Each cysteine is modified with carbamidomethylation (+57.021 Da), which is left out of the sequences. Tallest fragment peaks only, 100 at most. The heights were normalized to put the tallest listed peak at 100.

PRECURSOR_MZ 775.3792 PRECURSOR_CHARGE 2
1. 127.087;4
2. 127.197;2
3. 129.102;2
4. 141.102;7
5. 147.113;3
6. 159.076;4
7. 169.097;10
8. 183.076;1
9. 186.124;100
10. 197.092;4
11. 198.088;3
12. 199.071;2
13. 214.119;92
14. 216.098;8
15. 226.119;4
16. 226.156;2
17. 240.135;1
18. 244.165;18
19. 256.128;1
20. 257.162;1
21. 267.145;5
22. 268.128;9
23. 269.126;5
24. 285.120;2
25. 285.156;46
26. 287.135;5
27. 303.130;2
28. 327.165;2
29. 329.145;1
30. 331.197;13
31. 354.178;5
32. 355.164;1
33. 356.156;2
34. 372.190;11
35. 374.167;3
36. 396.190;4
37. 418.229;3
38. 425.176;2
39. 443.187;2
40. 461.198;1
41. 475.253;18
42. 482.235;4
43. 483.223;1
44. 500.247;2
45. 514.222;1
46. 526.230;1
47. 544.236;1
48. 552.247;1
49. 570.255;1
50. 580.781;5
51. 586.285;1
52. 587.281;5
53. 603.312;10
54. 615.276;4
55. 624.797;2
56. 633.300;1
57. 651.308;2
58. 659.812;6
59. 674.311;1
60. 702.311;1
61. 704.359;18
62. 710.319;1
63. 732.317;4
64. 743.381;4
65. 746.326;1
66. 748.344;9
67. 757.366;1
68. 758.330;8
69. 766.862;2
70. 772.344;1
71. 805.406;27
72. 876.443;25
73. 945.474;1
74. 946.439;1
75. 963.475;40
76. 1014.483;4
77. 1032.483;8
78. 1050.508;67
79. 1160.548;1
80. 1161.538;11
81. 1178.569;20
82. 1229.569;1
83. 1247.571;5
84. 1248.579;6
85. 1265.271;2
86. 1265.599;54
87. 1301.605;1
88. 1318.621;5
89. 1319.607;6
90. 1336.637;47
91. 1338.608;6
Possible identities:
  NVASQSSATTQGSSPK (confident)
PTMs: none | Calculated mass: 1548.7380 Da | Explained intensity: 86% | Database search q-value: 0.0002 | Precursor neutral mass: 1548.744 Da | Stretches of unproven order: N1-V2
Ions assigned: y1-H2O (129.102); y1 (147.113); internal-AS (159.076); a2 (186.124); b2-NH3 (197.092); internal-SQ-H2O (198.088); b2 (214.119); internal-SQ (216.098); y2-H2O (226.156); y2 (244.165); a3 (257.162); b3-H2O (267.145); b3-NH3 (268.128); internal-ASQ-H2O (269.126); internal-SQS-H2O (285.120); b3 (285.156); internal-ASQ (287.135); internal-SQS (303.130); internal-GSSP (329.145); y3 (331.197); b4-H2O (354.178); b4-NH3 (355.164); b4 (372.190); internal-ASQS (374.167); y4 (418.229); y5 (475.253); b5-NH3 (483.223); b5 (500.247); b6-NH3 (570.255); y12-H2O 2+ (580.781); y6-NH3 (586.285); b6 (587.281); y6 (603.312); y13 2+ (633.300); y14-H2O 2+ (659.812); b7 (674.311); y7 (704.359); p-NH3 2+ (766.862); y8 (805.406); y9 (876.443); y10 (963.475); y11 (1050.508); y12-H2O (1160.548); y12-NH3 (1161.538); y12 (1178.569); y13-NH3 (1248.579); y13 (1265.599); y14-H2O (1318.621); y14-NH3 (1319.607); y14 (1336.637)

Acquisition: The peptides come from proteins digested with trypsin. Precursors were fragmented using HCD.